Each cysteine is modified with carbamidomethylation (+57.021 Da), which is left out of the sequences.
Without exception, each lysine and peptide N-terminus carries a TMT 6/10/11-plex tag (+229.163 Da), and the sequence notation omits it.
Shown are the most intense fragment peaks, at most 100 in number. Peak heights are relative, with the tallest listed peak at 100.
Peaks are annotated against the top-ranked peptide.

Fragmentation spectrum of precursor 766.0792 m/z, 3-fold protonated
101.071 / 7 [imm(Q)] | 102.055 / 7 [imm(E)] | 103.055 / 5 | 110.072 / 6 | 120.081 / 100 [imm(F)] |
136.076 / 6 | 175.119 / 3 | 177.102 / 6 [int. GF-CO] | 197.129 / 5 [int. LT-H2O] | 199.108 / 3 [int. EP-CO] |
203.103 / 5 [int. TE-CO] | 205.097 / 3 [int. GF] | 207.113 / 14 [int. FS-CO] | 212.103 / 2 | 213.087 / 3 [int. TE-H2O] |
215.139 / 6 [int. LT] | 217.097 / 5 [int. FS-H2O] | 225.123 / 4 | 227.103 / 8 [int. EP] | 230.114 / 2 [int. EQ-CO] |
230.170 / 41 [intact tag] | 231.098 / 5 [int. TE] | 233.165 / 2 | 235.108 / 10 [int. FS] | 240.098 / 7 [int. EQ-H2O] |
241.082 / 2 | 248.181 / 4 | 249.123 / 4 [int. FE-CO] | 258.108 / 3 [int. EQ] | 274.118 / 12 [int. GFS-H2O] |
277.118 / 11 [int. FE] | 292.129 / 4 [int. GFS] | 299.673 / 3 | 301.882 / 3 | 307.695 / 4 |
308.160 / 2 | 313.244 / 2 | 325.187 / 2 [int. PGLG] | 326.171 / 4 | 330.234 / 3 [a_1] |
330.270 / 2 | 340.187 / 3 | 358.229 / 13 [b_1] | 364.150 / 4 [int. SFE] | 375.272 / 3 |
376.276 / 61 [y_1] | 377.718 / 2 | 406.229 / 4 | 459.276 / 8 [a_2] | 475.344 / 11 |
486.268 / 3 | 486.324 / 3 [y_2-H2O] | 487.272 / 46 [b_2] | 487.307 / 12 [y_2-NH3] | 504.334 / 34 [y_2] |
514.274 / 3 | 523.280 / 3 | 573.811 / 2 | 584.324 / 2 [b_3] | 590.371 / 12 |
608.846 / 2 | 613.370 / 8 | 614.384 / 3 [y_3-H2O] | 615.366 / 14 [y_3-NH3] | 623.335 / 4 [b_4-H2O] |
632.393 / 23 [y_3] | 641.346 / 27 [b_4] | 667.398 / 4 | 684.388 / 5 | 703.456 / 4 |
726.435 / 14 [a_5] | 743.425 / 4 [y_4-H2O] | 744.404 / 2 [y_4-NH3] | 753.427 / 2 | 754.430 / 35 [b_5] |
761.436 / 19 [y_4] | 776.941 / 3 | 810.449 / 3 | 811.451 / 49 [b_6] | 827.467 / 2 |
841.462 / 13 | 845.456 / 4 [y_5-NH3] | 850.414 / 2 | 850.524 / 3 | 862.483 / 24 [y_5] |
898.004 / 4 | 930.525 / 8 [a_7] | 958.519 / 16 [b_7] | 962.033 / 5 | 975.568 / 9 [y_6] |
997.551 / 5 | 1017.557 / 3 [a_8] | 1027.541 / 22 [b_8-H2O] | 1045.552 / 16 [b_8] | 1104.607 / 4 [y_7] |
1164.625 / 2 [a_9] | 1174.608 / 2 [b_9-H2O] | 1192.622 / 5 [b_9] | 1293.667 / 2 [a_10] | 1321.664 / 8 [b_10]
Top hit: QEPGLGFSFELTEQQK (very high)
Monoisotopic mass: 2295.2153 Da; Mass error: +0.2 ppm; Explained intensity: 83%; Neutral mass: 2295.216 Da; Residues the ladder does not order: none

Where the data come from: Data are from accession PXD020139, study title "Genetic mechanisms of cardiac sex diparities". Species of origin: Mus musculus. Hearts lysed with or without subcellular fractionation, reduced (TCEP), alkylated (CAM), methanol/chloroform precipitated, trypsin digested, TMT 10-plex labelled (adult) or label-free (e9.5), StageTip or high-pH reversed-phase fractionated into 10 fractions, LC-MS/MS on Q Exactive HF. Recorded for this sample: material: heart; mixed conditions: sexes and strains or genotypes in one TMT set; fraction: 3. Protein digestion was performed with trypsin. MS/MS on Q Exactive HF, fragmentation by HCD.